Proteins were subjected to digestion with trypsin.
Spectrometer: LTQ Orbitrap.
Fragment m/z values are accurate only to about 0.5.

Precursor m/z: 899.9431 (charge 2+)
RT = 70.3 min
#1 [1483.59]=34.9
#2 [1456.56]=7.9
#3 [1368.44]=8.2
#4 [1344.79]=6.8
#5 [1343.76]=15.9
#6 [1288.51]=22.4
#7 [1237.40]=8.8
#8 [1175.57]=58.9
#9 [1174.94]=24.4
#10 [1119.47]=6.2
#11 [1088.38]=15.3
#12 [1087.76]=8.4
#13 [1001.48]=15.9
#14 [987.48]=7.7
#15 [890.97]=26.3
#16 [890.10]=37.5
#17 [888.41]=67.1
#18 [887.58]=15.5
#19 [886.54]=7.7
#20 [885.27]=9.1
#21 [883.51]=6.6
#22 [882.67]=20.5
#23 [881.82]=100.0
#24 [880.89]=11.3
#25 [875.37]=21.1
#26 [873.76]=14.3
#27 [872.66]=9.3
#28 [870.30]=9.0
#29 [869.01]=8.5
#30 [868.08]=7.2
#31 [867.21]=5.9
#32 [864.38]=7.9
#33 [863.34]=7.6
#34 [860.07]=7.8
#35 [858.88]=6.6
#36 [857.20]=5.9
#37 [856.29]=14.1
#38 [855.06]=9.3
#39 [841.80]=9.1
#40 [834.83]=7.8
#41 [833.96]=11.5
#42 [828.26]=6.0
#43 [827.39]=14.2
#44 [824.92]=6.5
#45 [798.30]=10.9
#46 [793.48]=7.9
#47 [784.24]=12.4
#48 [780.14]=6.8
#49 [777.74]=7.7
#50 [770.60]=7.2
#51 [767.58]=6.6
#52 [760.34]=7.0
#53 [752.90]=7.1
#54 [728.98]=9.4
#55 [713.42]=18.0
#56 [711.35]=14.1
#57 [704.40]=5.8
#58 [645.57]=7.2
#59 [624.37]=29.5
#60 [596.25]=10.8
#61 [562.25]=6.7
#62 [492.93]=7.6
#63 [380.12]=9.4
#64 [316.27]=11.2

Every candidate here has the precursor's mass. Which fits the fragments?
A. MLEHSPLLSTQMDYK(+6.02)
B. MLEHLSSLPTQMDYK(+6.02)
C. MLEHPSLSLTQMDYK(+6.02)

MLEHLSSLPTQMDYK(+6.02), choice B. Series b and y, matched ions: 9 for A, 16 for B and 10 for C.

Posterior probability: 99%
Ions assigned: 316.27 is y2, 562.25 is y4, 596.25 is a5, 624.37 is b5, 704.40 is y12-H2O++, 711.35 is b6, 713.42 is y12++, 798.30 is b7, 870.30 is y7-H2O, 888.41 is y7, 1001.48 is y8, 1088.38 is y9, 1175.57 is y10, 1237.40 is b11, 1288.51 is y11, 1368.44 is b12, 1483.59 is b13